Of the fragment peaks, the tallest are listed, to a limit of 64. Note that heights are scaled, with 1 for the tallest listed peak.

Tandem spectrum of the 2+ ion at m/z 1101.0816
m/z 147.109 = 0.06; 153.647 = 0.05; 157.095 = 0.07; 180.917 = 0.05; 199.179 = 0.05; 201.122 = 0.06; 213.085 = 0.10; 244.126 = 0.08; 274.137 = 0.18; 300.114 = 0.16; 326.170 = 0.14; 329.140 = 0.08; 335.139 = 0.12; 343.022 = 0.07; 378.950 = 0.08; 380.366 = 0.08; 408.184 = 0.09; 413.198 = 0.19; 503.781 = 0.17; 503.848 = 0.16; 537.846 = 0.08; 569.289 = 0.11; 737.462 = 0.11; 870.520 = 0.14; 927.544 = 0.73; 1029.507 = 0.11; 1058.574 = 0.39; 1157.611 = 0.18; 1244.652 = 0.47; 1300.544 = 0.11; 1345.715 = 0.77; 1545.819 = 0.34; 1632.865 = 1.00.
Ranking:
- GVSPDISSLTWMGPIVSDVIK, probability 0.90
Share of listed intensity explained: 73% | Bonds covered: 10 of 20 | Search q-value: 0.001
Peak annotations: 147.109 y1 +K, 870.520 y8, 927.544 y9 +G, 1058.574 y10 +M, 1244.652 y11 +W, 1345.715 y12 +T, 1545.819 y14 +SL, 1632.865 y15 +S, 157.095 b2 +GV, 244.126 b3 +S, 569.289 b6 +PDI, 201.122 int(IS), 213.085 int(PD), 300.114 int(SPD), 326.170 int(PDI), 413.198 int(SPDI)

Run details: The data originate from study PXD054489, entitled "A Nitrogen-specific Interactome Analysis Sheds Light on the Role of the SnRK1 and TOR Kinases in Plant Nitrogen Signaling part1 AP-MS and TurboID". Organism of origin: Arabidopsis thaliana. Sample details: strain: PSB-D cell culture; material: cell suspension culture cells. Enzymatic digestion was performed using trypsin. Instrument: Q Exactive.